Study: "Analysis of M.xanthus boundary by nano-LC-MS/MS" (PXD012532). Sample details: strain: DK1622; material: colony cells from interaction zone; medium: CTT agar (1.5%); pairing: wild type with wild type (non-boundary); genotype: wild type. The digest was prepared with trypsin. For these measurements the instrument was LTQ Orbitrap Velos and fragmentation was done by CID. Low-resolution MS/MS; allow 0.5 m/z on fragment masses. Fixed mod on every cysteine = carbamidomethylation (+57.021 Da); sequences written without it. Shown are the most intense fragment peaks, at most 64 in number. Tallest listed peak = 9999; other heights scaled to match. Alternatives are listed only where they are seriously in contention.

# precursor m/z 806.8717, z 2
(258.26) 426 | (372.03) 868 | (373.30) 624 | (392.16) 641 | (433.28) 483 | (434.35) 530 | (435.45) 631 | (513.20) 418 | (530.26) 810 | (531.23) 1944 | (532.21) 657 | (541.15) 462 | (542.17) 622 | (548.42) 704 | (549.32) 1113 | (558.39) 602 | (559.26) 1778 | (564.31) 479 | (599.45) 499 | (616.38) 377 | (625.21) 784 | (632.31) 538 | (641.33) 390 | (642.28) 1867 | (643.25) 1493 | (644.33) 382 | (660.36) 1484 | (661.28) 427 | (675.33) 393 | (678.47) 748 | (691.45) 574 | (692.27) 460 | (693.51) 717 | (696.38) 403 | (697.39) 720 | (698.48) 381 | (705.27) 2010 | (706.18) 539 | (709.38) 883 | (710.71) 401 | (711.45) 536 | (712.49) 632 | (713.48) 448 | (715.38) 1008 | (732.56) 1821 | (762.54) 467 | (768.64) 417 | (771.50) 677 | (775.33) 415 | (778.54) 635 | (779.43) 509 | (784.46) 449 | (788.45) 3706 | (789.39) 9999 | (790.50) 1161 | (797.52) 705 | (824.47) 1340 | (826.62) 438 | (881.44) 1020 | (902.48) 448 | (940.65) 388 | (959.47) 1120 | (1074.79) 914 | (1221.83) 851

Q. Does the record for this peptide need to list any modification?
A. No.

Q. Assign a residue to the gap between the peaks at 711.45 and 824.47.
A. That is a gap of 113.02, so it matches leucine or isoleucine (L/I) (residue mass 113.08).

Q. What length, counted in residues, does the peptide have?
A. Length: 15 residues.

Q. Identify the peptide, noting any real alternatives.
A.
1) DYIFDGIGPAMNSGR 99%

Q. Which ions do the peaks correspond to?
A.
m/z 433.28: y4
m/z 564.31: y5
m/z 732.56: y7
m/z 789.39: y8
m/z 902.48: y9
m/z 959.47: y10
m/z 1074.79: y11
m/z 1221.83: y12
m/z 392.16: b3
m/z 711.45: b6
m/z 824.47: b7
m/z 881.44: b8
m/z 715.38: y7-NH3
m/z 771.50: y8-H2O
m/z 693.51: b6-H2O
m/z 790.50: y8 13C

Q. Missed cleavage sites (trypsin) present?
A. Count: 0.

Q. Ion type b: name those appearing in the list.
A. b3, b6, b7 and b8.